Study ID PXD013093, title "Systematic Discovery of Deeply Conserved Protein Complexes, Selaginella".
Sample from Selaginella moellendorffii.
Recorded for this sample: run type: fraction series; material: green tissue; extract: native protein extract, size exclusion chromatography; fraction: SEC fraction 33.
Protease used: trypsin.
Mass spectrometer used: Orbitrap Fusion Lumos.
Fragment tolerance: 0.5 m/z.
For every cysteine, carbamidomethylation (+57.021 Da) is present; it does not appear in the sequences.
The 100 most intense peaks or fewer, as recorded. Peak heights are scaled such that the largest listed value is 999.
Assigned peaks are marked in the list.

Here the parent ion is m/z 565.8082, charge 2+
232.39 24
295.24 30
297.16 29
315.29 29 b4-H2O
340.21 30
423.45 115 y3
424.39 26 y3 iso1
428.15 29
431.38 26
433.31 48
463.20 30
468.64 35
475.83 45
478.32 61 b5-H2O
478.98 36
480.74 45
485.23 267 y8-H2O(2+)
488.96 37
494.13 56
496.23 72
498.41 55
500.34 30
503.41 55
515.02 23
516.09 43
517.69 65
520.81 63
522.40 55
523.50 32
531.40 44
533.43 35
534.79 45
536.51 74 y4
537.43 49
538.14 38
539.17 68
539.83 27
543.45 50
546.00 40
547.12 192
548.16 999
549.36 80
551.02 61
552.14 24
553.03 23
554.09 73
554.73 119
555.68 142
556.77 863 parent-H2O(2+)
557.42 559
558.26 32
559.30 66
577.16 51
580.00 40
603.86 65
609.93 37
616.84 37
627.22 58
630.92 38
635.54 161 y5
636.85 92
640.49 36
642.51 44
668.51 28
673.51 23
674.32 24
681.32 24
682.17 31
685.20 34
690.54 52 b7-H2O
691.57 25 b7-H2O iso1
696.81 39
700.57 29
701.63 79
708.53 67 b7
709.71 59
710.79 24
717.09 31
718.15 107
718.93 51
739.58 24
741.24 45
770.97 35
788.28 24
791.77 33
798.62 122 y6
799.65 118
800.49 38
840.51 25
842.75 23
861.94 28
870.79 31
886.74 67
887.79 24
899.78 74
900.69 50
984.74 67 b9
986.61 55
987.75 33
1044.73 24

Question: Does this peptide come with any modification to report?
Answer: No, there is none to report.

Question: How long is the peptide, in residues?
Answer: Number of residues: 10.

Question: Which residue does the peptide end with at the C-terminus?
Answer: It is lysine (K).

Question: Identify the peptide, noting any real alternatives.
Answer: {"SGSTYVIYIK": "99%"}

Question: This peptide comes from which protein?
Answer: Pectinesterase (SELMODRAFT_114014, D8SCR0), residues 129 to 138; number of other genes with the same peptide: 1.

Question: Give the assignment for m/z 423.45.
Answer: That peak, m/z 423.45, is y3: the last 3 residues (YIK), charge 1+.

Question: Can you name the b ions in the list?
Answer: b7 and b9.